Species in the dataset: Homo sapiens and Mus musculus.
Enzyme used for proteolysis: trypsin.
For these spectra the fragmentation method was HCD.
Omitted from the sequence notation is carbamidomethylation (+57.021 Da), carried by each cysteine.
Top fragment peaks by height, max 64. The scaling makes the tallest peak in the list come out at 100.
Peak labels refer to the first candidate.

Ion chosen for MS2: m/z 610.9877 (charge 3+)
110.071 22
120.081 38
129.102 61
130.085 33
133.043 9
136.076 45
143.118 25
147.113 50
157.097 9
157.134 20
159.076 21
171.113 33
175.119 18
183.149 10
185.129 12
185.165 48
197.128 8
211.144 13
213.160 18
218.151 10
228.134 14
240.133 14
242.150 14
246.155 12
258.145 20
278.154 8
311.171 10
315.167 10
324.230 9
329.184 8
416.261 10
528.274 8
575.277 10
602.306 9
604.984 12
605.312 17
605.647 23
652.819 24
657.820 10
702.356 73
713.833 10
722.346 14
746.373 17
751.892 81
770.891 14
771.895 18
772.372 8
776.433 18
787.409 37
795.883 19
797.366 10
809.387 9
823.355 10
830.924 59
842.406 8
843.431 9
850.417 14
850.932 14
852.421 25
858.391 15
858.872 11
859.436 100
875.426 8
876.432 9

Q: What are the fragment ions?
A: y1 175.119; y4 416.261; y12^2 652.819; y13^2 702.356; y14^2 751.892; y15^2 787.409; y16^2 830.924; y17^2 859.436; b2 171.113; b3 258.145; b4 329.184; b3-H2O 240.133; b4-H2O 311.171; a2 143.118; precursor-H2O^3 604.984; precursor-NH3^3 605.312; internal LA-CO 157.134; internal SA 159.076; internal LA 185.129; internal GLA 242.150; internal GSAV 315.167; C(cam) immonium 133.043; precursor-NH3^3 isotope 605.647

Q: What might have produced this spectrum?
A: LGSAVVTRGDECGLALGR
Confidence: 99%